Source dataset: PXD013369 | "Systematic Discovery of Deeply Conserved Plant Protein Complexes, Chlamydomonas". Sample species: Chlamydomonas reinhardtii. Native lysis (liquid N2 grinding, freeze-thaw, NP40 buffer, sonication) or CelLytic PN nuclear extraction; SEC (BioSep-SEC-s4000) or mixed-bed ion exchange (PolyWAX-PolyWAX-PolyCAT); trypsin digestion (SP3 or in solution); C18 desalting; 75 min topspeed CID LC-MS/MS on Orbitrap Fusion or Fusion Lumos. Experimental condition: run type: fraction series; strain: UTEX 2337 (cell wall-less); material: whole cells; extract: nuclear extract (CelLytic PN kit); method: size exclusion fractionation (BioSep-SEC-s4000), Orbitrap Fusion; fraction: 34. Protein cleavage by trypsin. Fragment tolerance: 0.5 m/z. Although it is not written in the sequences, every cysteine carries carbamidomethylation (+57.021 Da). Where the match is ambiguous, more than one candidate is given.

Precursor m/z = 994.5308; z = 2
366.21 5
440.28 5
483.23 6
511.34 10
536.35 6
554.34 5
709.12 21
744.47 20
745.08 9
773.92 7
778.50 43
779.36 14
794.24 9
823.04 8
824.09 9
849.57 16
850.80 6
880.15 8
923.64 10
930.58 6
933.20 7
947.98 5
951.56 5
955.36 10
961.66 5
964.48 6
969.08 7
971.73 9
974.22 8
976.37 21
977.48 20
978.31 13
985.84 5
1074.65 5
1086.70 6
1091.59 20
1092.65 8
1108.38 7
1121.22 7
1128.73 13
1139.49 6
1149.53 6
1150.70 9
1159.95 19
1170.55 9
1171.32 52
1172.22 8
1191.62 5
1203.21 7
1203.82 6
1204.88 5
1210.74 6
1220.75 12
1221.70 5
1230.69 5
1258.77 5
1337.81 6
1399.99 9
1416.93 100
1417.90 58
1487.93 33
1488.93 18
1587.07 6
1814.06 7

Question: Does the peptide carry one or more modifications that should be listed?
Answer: None to report.

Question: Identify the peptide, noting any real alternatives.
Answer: AASTAVAPVENGAAPAVAHKR [very strong]

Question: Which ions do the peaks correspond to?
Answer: 440.28 y3+ +HKR | 511.34 y4+ +A | 778.50 y7+ +PAV | 849.57 y8+ +A | 1091.59 y11+ +NGA | 1220.75 y12+ +E | 1416.93 y14+ +PV | 709.12 y14++ | 1487.93 y15+ +A | 744.47 y15++ | 1587.07 y16+ +V | 794.24 y16++ | 880.15 y18++ +TA | 923.64 y19++ +S | 1139.49 b13+ | 1210.74 b14+ +A | 1814.06 b20+ | 1074.65 y11-NH3+ | 483.23 b6-H2O+ | 554.34 b7-H2O+ | 779.36 y7+ 13C | 1092.65 y11+ 13C | 1221.70 y12+ 13C | 1417.90 y14+ 13C | 1488.93 y15+ 13C

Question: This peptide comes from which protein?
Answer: Low-CO2 inducible protein LCIB (LciB, Q75NZ2), residues 53 to 73 (shared; other genes: 1).